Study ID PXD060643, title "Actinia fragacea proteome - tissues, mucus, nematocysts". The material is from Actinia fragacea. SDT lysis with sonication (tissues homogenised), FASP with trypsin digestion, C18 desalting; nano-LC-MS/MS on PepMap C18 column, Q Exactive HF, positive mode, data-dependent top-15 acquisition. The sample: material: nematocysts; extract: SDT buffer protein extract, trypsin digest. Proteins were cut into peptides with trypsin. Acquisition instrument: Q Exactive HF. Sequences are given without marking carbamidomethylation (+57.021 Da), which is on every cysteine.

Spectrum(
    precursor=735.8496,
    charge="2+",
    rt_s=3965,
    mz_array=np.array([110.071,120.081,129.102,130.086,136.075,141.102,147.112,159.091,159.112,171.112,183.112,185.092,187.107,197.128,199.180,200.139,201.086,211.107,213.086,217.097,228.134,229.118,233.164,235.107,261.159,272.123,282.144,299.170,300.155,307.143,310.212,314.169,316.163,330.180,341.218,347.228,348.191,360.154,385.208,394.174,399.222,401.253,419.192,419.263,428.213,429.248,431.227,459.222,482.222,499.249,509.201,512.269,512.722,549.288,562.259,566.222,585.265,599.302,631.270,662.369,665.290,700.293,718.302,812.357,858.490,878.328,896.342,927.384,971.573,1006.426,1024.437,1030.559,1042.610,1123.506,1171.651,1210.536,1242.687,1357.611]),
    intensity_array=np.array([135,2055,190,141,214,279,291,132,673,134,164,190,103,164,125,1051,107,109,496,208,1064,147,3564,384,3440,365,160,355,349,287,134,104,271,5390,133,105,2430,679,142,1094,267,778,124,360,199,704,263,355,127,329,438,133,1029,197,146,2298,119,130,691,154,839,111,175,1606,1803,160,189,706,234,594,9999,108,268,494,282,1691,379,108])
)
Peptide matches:
* LFSVPDFVGDSCK | 99%
Elemental formula: C66H99N15O21S | Monoisotopic mass: 1469.6861 Da | Bond coverage: 12 of 12 | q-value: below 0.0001 | Protein: Major vault protein (LOC116290889, A0A6P8HMK9) | Neutral mass: 1469.685 Da
Peaks accounted for: 120.08 F immonium; 129.10 y1-H2O; 130.09 y1-NH3; 147.11 y1; 159.11 internal-SV-CO; 185.09 internal-PD-CO; 187.11 internal-SV; 197.13 internal-VP; 213.09 internal-PD; 217.10 internal-FS-H2O; 233.16 a2; 235.11 internal-FS; 261.16 b2; 272.12 internal-VGD; 307.14 y2; 330.18 b3-H2O; 348.19 b3; 360.15 internal-PDF; 394.17 y3; 419.19 internal-DFVG; 429.25 b4-H2O; 431.23 internal-FSVP; 459.22 internal-VPDF; 509.20 y4; 512.72 y9^2; 562.26 y10^2; 566.22 y5; 631.27 internal-PDFVGD; 665.29 y6; 812.36 y7; 927.38 y8; 1006.43 y9-H2O; 1024.44 y9; 1123.51 y10; 1210.54 y11; 1357.61 y12